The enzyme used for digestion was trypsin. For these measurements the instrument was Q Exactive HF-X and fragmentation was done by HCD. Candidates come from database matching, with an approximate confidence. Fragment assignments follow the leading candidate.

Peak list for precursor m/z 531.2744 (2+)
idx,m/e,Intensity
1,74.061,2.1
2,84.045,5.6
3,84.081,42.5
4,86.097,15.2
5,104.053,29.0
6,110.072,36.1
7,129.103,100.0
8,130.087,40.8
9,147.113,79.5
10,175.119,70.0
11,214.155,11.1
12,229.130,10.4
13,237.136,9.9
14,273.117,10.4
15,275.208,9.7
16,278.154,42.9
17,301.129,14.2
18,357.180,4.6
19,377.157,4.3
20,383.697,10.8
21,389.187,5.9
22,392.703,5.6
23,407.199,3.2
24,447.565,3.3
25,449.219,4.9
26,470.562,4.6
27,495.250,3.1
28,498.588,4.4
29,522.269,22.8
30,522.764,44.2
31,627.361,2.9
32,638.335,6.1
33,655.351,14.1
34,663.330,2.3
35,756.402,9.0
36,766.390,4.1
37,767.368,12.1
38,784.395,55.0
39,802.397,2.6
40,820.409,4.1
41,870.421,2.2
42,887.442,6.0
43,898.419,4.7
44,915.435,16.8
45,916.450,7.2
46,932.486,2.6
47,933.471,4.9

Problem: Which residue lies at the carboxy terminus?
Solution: The residue is lysine (K).

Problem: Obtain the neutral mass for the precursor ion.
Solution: From (m/z − 1.00728) × 2 we get 1060.534 Da.

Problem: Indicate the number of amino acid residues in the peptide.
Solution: Peptide length = 8 residues.

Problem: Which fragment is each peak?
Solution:
147.113,y1 +K
278.154,y2 +M
407.199,y3 +E
820.409,y6 +RQE
933.471,y7 +I
655.351,b5
784.395,b6 +E
392.703,b6^2
915.435,b7 +M
129.103,y1-H2O
130.087,y1-NH3
389.187,y3-H2O
802.397,y6-H2O
916.450,y7-NH3
638.335,b5-NH3
766.390,b6-H2O
767.368,b6-NH3
383.697,b6-H2O^2
898.419,b7-NH3
449.219,b7-H2O^2
214.155,a2
627.361,a5
756.402,a6
887.442,a7
522.269,parent-H2O^2
522.764,parent-NH3^2
84.045,immonium E-H2O
84.081,immonium K-NH3
86.097,immonium L/I
104.053,immonium M

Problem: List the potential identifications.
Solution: QIRQEEMK
Assignment confidence: confident
Not ruled out: none in contention

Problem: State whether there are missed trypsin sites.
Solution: 1 skipped, after R3.

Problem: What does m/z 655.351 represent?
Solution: That peak, m/z 655.351, is b5: the first 5 residues (QIRQE), charge 1+.